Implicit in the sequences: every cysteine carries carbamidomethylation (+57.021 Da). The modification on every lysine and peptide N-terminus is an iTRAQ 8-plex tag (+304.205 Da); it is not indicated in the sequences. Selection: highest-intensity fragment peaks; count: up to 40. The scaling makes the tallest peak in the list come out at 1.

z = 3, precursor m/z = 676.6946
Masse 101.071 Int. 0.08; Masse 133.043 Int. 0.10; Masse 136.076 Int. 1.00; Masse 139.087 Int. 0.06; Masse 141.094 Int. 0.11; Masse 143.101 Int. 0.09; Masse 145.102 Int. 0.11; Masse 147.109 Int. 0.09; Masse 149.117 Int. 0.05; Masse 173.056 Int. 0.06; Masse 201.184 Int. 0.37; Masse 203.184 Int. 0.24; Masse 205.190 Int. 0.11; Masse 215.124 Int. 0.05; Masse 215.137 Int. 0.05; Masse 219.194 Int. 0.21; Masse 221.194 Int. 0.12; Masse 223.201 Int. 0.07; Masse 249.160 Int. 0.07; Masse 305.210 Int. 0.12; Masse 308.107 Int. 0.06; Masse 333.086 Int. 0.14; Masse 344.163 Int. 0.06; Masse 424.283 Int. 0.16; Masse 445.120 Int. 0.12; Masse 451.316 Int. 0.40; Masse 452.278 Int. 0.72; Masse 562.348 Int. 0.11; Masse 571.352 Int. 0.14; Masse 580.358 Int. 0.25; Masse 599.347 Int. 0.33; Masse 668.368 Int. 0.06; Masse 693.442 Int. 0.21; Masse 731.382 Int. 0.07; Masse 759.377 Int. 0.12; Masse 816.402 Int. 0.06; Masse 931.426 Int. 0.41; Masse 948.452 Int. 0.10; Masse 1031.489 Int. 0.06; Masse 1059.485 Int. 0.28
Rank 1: FFCGDQYILEK [0.99]
Elemental formula: C80[13C]14H142N20[15N]2O25S
Theoretical neutral mass: 2027.0648 Da
Mass error: -1.4 ppm
Explained intensity: 70%
Backbone bonds with an ion: 9 of 10
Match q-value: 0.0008
Neutral mass: 2027.062 Da
Marked peaks: 451.316 = y1; 580.358 = y2; 693.442 = y3; 452.278 = b1; 599.347 = b2; 759.377 = b3; 816.402 = b4; 931.426 = b5; 1059.485 = b6; 562.348 = y2-H2O; 424.283 = a1; 571.352 = a2; 731.382 = a3; 1031.489 = a6; 173.056 = int(GD); 308.107 = int(FC); 333.086 = int(CGD); 101.071 = immonium Q; 133.043 = immonium C(cam); 136.076 = immonium Y; 305.210 = tag ion

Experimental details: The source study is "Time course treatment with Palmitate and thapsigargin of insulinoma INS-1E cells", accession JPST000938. The biological material was derived from Rattus rattus. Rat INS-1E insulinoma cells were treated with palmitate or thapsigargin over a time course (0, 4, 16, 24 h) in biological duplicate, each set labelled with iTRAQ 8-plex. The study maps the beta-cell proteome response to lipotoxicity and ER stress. Experimental condition: material: INS-1E insulinoma cells; strain: INS-1E. Digest: trypsin. Mass spectrometer: LTQ Orbitrap Velos. Fragmentation method: HCD.